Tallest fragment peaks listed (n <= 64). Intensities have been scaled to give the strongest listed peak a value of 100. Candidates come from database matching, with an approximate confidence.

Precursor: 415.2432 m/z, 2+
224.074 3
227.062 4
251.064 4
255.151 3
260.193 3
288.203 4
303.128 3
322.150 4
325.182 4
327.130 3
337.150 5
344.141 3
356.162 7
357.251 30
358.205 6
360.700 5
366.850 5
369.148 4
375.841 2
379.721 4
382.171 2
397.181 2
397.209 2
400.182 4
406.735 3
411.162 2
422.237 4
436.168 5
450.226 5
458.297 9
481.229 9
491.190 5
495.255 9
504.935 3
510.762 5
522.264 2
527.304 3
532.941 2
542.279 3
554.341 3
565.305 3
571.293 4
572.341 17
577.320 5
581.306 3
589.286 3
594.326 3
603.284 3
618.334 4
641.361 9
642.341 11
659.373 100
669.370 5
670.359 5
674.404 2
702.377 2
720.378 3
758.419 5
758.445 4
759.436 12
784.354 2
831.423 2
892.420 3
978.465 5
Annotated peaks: 357.251 = y3 | 458.297 = y4 | 572.341 = y5 | 659.373 = y6 | 758.445 = y7 | 379.721 = y7++ | 641.361 = y6-H2O | 642.341 = y6-NH3 | 406.735 = p-NH3++ | 303.128 = internal-SNT | 400.182 = internal-SNTP
Candidate: AVSNTPLK - 99%
Modified residues: none
Formula: C36H64N10O12
Mass error: +1.6 ppm
Intensity explained: 48%
Source protein: Glucan 1,3-beta-glucosidase (CHGG_05474, Q2H791)
Species: Chaetomium globosum
Residues the ladder does not order: P6-K8

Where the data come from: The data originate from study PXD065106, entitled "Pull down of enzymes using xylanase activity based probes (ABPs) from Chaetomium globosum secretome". Taxonomy: Chaetomium globosum. Conditions of this sample: material: secretome; medium: Mandels medium with 10 g/L arabinoxylan; extract: streptavidin bead pull-down, tryptic digest. Digestion enzyme: trypsin. Instrument = timsTOF HT.